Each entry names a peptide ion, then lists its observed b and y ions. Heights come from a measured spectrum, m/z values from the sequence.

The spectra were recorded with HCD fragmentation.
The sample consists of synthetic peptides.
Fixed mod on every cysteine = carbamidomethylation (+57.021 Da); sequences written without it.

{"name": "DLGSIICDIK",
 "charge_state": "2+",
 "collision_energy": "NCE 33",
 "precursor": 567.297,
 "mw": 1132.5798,
 "ms2": [[147.113, 80, "y1"], [229.118, 480, "b2"], [260.197, 180, "y2"], [286.140, 160, "b3"], [373.172, 100, "b4"], [375.224, 100, "y3"], [381.215, 20, "y6++"], [486.256, 20, "b5"], [535.254, 300, "y4"], [648.339, 500, "y5"], [759.371, 20, "b7"], [761.423, 240, "y6"], [848.455, 180, "y7"], [905.476, 999, "y8"]]}

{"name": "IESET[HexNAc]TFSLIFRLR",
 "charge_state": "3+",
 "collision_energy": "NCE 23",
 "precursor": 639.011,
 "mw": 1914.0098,
 "ms2": [[175.119, 10, "y1"], [243.134, 330, "b2"], [330.166, 20, "b3"], [576.848, 20, "y9++"], [728.912, 70, "y10++"], [793.433, 40, "y11++"], [836.949, 999, "y12++"], [901.470, 200, "y13++"]]}

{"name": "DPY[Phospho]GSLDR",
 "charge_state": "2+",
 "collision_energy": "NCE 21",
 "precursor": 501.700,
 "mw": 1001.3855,
 "ms2": [[175.119, 160, "y1"], [213.087, 120, "b2"], [290.146, 170, "y2"], [395.660, 20, "y6++"], [403.230, 140, "y3"], [444.187, 999, "y7++"], [456.117, 40, "b3"], [490.262, 130, "y4"], [513.138, 50, "b4"], [547.283, 430, "y5"], [600.170, 30, "b5"], [713.254, 30, "b6"], [790.313, 300, "y6"], [828.281, 140, "b7"]]}

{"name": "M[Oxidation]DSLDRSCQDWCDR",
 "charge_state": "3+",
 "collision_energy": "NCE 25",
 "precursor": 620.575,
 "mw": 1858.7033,
 "ms2": [[175.119, 90, "y1"], [263.070, 350, "b2"], [290.146, 30, "y2"], [318.632, 50, "y4++"], [350.102, 80, "b3"], [367.661, 10, "b6++"], [376.145, 30, "y5++"], [411.177, 10, "b7++"], [440.174, 20, "y6++"], [450.177, 180, "y3"], [463.186, 10, "b4"], [491.192, 30, "b8++"], [520.190, 20, "y7++"], [555.221, 20, "b9++"], [563.706, 20, "y8++"], [578.213, 50, "b5"], [612.735, 70, "b10++"], [636.256, 290, "y4"], [641.756, 130, "y9++"], [699.270, 430, "y10++"], [734.314, 20, "b6"], [751.283, 210, "y5"], [755.812, 529, "y11++"], [799.328, 999, "y12++"], [821.346, 20, "b7"], [856.841, 410, "y13++"], [879.341, 100, "y6"], [981.376, 30, "b8"], [1039.372, 30, "y7"], [1224.462, 30, "b10"]]}

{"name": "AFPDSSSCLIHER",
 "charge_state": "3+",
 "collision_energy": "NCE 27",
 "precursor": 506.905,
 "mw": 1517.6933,
 "ms2": [[175.119, 43, "y1"], [219.113, 101, "b2"], [221.114, 29, "y3++"], [304.162, 29, "y2"], [441.220, 145, "y3"], [457.729, 14, "y7++"], [501.245, 29, "y8++"], [544.761, 217, "y9++"], [554.305, 87, "y4"], [602.275, 232, "y10++"], [650.801, 999, "y11++"], [667.389, 29, "y5"], [827.419, 29, "y6"], [914.451, 43, "y7"], [1001.483, 29, "y8"], [1088.515, 58, "y9"], [1203.542, 43, "y10"]]}

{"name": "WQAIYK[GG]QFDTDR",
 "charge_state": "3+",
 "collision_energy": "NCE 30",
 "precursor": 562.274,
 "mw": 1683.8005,
 "ms2": [[175.119, 170, "y1"], [290.146, 60, "y2"], [315.145, 340, "b2"], [327.148, 10, "y5++"], [386.182, 250, "b3"], [391.194, 350, "y3"], [452.737, 30, "b6++"], [499.266, 90, "b4"], [506.221, 589, "y4"], [512.246, 270, "y7++"], [593.778, 629, "y8++"], [650.320, 140, "y9++"], [653.289, 999, "y5"], [662.330, 70, "b5"], [685.839, 260, "y10++"], [749.868, 40, "y11++"], [781.348, 759, "y6"], [904.468, 20, "b6"], [1023.485, 210, "y7"], [1186.549, 150, "y8"], [1299.633, 20, "y9"]]}

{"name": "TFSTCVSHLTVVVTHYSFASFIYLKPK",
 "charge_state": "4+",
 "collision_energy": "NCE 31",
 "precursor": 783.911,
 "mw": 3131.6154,
 "ms2": [[147.113, 119, "y1"], [244.166, 880, "y2"], [249.123, 666, "b2"], [336.155, 71, "b3"], [372.261, 297, "y3"], [485.345, 214, "y4"], [648.408, 500, "y5"], [732.400, 36, "y12++"], [761.492, 178, "y6"], [783.334, 999, "b7"], [800.930, 190, "y13++"], [813.114, 71, "y21+++"], [851.454, 155, "y14++"], [899.480, 107, "y23+++"], [908.560, 119, "y7"], [916.954, 71, "b16++"], [933.163, 131, "y24+++"], [950.522, 202, "y16++"], [960.470, 119, "b17++"], [962.174, 785, "y25+++"], [995.592, 178, "y8"], [1000.056, 48, "y17++"], [1011.197, 59, "y26+++"], [1033.477, 36, "b9"], [1034.004, 71, "b18++"], [1050.580, 143, "y18++"], [1066.630, 143, "y9"], [1069.522, 143, "b19++"], [1107.122, 83, "y19++"], [1113.038, 71, "b20++"], [1175.651, 48, "y20++"], [1186.573, 71, "b21++"], [1213.698, 107, "y10"], [1219.168, 166, "y21++"], [1233.593, 48, "b11"], [1243.115, 36, "b22++"], [1300.730, 321, "y11"], [1332.662, 48, "b12"], [1463.793, 178, "y12"], [1600.852, 48, "y13"]]}